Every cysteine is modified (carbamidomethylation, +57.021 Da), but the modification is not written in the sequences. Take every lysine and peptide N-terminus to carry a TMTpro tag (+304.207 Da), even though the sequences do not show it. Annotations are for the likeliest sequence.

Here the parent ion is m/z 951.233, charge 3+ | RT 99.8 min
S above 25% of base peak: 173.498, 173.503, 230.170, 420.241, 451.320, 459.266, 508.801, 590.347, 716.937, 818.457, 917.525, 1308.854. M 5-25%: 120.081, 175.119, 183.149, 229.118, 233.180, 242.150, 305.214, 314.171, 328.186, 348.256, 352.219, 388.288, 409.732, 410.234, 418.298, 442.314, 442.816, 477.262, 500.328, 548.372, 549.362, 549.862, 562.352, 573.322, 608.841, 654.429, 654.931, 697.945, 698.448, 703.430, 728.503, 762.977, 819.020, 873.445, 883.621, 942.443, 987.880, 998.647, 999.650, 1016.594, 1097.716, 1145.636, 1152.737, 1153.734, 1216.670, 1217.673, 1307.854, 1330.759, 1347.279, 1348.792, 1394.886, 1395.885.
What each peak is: 451.320 y1, 883.621 y2, 442.314 y2 2+, 998.647 y3, 1097.716 y4, 549.362 y4 2+, 1307.854 y6, 654.429 y6 2+, 1394.886 y7, 697.945 y7 2+, 420.241 b1, 477.262 b2, 590.347 b3, 703.430 b4, 818.457 b5, 917.525 b6, 1016.594 b7, 1145.636 b8, 1216.670 b9, 562.352 a3, 229.118 internal-LD, 242.150 internal-LQ, 314.171 internal-DVV, 328.186 internal-LDV, 305.214 cleaved tag, 442.816 y2 2+ 13C, 549.862 y4 2+ 13C, 654.931 y6 2+ 13C, 698.448 y7 2+ 13C, 999.650 y3 13C, 1308.854 y6 13C
Possible peptides:
1. DGLLDVVEALQSPLVDKK 0.99
Elemental formula: C110[13C]21H222N24[15N]6O38
Organism: Rattus norvegicus

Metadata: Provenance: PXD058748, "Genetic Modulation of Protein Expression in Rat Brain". Organism(s): Rattus norvegicus. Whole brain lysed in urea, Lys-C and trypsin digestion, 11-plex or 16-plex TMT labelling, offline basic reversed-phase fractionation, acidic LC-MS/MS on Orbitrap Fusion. Experimental condition: material: whole brain. The peptides result from digestion with trypsin. Instrument = Orbitrap Fusion; fragmentation = HCD.